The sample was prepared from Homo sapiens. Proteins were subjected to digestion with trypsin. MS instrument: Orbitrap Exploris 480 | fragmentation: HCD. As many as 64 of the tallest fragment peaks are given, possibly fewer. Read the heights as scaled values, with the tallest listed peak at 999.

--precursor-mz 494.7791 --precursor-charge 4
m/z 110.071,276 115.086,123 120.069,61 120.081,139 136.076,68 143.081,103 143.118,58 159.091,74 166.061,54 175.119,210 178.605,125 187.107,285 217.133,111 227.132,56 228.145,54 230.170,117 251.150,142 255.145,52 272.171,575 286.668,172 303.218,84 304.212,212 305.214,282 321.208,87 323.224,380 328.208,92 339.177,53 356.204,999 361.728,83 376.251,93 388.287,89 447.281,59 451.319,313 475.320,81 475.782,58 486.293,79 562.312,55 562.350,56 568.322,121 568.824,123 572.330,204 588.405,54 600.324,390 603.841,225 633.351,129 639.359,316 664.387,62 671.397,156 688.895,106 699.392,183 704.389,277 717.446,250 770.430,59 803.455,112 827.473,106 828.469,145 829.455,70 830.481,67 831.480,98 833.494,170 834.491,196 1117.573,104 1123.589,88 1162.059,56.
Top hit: RAQPFVAAANIDDK[+304.2071]R
Posterior probability: 99%
Alternatives: none
Modified residues: a TMTpro tag on K14; Chemical formula: C80[13C]7H143N25[15N]2O25; Calculated monoisotopic mass: 1975.0924 Da; Bond coverage: 11 of 14; Measured neutral mass: 1975.087 Da; Residues the ladder does not order: R1-A2, A9-N10, I11-D12
Peak annotations:
| m/z | ion |
|---|---|
| 120.081 | F immonium |
| 175.119 | y1 |
| 178.605 | b3²⁺ |
| 227.132 | b4²⁺ |
| 228.145 | b2 |
| 304.212 | y2²⁺ |
| 305.214 | cleaved tag |
| 328.208 | a3 |
| 339.177 | b3-NH3 |
| 356.204 | b3 |
| 361.728 | y3²⁺ |
| 475.782 | y5²⁺ |
| 568.322 | y7²⁺ |
| 568.824 | y7²⁺ M+1 |
| 572.330 | a5 |
| 600.324 | b5 |
| 603.841 | y8²⁺ |
| 639.359 | y9²⁺ |
| 671.397 | a6 |
| 688.895 | y10²⁺ |
| 699.392 | b6 |
| 770.430 | b7 |